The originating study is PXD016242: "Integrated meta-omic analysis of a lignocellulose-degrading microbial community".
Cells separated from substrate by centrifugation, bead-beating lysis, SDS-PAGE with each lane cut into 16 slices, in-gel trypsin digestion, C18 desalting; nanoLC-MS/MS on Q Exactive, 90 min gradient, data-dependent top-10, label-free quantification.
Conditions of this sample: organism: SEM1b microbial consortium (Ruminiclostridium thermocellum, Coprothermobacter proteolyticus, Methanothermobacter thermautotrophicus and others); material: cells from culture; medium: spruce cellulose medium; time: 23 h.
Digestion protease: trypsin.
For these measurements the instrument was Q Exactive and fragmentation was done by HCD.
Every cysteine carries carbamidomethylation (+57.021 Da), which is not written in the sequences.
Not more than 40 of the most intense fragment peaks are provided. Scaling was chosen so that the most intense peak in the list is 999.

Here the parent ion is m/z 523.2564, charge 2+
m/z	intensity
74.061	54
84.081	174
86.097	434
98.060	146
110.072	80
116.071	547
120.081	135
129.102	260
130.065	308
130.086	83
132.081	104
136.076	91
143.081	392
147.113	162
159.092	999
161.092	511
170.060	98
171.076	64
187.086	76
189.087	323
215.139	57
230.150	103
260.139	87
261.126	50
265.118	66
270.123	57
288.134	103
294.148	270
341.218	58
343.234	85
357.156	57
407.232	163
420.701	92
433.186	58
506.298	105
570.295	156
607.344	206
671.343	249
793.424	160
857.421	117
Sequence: STWTYLM[Oxidation]K
Confidence: high, 99%
Share of listed intensity explained: 72%; Cleavages seen: 6 of 7; Protein match: Glycogen synthase (glgA, A3DC42); Protein's organism: Acetivibrio thermocellus; Neutral mass: 1044.498 Da; Order not fixed by the main ion series: S1-T2
Peak assignments: 159.092 is imm. W | 161.092 is a2 | 86.097 is imm. L/I | 189.087 is b2 | 294.148 is y2 | 129.102 is y1-H2O | 671.343 is y5 | 607.344 is y5-CH4SO | 84.081 is imm. K-NH3 | 407.232 is y3 | 147.113 is y1 | 793.424 is y6-CH4SO | 570.295 is y4 | 857.421 is y6 | 506.298 is y4-CH4SO | 288.134 is internal-TW | 230.150 is y2-CH4SO | 420.701 is y6-NH3++ | 136.076 is imm. Y | 260.139 is internal-TW-CO | 343.234 is y3-CH4SO | 130.086 is y1-NH3 | 265.118 is internal-TY | 171.076 is b2-H2O | 357.156 is b3-H2O | 270.123 is internal-TW-H2O | 74.061 is imm. T | 261.126 is internal-LM[Oxidation]